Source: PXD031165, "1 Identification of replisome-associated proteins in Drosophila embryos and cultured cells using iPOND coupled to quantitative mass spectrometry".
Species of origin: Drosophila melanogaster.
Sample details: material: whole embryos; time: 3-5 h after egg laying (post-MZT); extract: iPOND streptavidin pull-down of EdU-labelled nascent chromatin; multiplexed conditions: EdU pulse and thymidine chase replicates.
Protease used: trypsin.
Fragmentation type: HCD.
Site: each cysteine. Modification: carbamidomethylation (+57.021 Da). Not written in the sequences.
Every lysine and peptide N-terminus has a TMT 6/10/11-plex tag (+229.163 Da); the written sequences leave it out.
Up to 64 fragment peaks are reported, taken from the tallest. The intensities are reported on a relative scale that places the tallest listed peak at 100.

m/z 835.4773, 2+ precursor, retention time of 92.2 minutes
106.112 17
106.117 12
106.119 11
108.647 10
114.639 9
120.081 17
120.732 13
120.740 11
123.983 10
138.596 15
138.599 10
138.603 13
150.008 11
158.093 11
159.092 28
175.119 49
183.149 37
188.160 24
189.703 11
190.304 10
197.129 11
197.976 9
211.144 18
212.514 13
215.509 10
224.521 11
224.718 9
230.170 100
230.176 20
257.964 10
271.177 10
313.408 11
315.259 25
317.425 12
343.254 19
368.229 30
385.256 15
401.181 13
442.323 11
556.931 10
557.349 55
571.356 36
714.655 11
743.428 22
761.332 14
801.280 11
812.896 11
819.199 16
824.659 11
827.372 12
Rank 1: IVDWLQDSVPLR
Probability: 0.99
Modified residues: only the fixed ones
Mass error: -0.1 ppm
Intensity explained: 47%
Measured neutral mass: 1668.940 Da
Explained peaks: 175.119 -> y1, 385.256 -> y3, 571.356 -> y5, 343.254 -> b1, 442.323 -> b2, 557.349 -> b3, 743.428 -> b4, 158.093 -> y1-17, 271.177 -> y2-17, 368.229 -> y3-17, 315.259 -> a1, 401.181 -> int VDW, 159.092 -> immonium W, 230.170 -> cleaved tag